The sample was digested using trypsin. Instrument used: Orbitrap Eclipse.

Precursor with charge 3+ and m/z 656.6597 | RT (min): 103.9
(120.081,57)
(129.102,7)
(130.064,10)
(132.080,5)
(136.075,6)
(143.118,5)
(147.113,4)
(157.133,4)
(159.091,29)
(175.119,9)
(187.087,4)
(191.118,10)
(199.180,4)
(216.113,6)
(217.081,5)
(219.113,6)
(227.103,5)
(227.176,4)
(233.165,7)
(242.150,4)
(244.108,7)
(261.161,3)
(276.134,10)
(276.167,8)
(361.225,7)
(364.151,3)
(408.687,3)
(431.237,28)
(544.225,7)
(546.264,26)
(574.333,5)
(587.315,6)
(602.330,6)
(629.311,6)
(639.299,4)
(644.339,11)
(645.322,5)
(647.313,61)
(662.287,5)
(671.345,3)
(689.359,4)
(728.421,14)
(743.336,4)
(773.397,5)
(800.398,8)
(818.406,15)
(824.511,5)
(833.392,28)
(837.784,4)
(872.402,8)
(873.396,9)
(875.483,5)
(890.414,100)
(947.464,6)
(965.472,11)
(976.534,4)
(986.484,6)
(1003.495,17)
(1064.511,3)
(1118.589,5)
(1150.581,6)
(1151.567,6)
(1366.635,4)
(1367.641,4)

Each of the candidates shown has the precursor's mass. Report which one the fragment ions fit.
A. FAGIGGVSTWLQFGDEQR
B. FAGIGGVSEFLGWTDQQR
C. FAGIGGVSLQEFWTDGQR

B
Ion matches (b and y): 6 for A, 14 for B and 6 for C.

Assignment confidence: 99%
Ion assignments:
175.12	y_1
431.24	y_3
546.26	y_4
647.31	y_5
833.39	y_6
890.41	y_7
1003.50	y_8
1366.64	y_11
219.11	b_2
276.13	b_3
602.33	b_7
689.36	b_8
818.41	b_9
965.47	b_10
408.69	y_6-NH3 2+
872.40	y_7-H2O
671.35	b_8-H2O
800.40	b_9-H2O
947.46	b_10-H2O
191.12	a_2
574.33	a_7
216.11	internal GW-CO
217.08	internal SE
233.17	internal FL-CO
242.15	internal AGI
244.11	internal GW
261.16	internal FL
364.15	internal SEF
120.08	immonium F
159.09	immonium W
1367.64	y_11 M+1